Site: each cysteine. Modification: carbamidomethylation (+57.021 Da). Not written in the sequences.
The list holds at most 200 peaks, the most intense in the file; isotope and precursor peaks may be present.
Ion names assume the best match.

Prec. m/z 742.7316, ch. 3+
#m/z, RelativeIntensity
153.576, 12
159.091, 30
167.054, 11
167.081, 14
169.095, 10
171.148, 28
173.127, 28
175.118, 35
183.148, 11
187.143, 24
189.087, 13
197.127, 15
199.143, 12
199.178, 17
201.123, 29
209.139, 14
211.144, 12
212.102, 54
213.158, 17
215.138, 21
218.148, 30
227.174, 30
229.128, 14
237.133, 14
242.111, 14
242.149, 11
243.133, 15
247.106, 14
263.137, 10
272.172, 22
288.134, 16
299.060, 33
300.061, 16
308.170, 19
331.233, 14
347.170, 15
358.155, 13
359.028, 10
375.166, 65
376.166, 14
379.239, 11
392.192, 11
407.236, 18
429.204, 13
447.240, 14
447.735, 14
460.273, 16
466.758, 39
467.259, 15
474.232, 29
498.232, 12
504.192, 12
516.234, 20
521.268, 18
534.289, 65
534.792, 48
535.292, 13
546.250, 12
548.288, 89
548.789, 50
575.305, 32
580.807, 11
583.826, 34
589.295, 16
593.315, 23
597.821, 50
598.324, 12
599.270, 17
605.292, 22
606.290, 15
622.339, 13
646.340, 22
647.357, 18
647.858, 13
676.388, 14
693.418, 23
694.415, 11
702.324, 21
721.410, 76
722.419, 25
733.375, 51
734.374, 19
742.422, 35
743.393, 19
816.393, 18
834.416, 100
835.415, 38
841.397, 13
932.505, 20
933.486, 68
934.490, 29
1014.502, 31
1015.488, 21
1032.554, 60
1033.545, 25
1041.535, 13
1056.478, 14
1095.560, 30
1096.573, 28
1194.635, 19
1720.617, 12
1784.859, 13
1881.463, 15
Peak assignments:
y2+: 218.15
y3+: 331.23
y4+: 460.27
y5+: 575.31
y6+: 646.34
y7+: 733.38
y8+: 834.42
y9+: 933.49
y10+: 1032.55
b5+: 622.34
b6+: 721.41
b8+: 932.51
b8++: 466.76
b9+: 1095.56
b9++: 548.29
b10+: 1194.64
b10++: 597.82
b11++: 647.36
y2-NH3+: 201.12
a6+: 693.42
internal GIH: 308.17
internal PNY: 375.17
internal GIHV: 407.24
internal VPNY: 474.23
imm(W): 159.09
internal PNY isotope: 376.17
b8++ isotope: 467.26
b9++ isotope: 548.79
b10++ isotope: 598.32
b11++ isotope: 647.86
a6+ isotope: 694.42
b6+ isotope: 722.42
y7+ isotope: 734.37
y8+ isotope: 835.42
y9+ isotope: 934.49
Best hit: KWGIHVPNYVVVTSADELAK (0.99)
PTMs: none
Protein match: ATP-citrate lyase, beta subunit (aclB, A0A0K2G827)
Residues: 15-34
Organism: Nitrospira moscoviensis
Order not shown by the fragments: K1-H5, P7-N8, A19-K20

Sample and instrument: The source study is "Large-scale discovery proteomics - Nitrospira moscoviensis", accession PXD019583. Species of origin: Nitrospira moscoviensis. The sample: run type: fraction series; strain: M-1; genome: NZ_CP011801.1; material: cells; medium: NOB mineral salts medium with nitrite; setting: membrane bioreactor, steady state; extract: soluble protein fraction, high pH reversed-phase fractionated; fraction: high pH fraction 6. Digest: trypsin. For these measurements the instrument was Q Exactive.